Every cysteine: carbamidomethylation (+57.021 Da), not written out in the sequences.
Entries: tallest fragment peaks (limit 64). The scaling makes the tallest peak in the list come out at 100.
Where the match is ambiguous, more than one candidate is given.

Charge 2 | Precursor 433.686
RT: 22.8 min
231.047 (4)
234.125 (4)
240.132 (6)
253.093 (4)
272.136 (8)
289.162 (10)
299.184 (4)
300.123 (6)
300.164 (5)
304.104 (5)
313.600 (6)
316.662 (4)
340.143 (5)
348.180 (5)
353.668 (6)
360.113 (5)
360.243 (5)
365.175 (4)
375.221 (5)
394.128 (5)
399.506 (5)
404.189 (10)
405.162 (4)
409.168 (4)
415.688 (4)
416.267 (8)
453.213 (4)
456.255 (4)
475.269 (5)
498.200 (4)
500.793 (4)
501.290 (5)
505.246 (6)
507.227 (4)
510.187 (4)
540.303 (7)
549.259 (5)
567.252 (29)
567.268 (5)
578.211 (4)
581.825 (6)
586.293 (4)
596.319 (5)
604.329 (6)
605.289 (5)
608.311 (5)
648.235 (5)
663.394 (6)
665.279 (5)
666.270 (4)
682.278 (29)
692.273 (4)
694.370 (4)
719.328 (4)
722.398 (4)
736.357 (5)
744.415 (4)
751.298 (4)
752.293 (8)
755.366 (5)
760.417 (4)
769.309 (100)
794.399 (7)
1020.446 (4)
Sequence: PSDYDNR
P(correct): 0.99
Not ruled out: nothing close
Modified residues: none
Formula: C35H51N11O15
Measured neutral mass: 865.357 Da
Order taken from the database: N6-R7
Fragment ions: 769.309 = y6, 682.278 = y5, 567.252 = y4, 289.162 = y2, 404.189 = y3, 272.136 = y2-NH3, 300.123 = b3, 578.211 = b5, 751.298 = y6-H2O

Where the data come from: Species of origin: Adineta vaga. The sample: material: whole animal soluble protein extract. The sample was digested using trypsin. MS instrument: timsTOF Pro.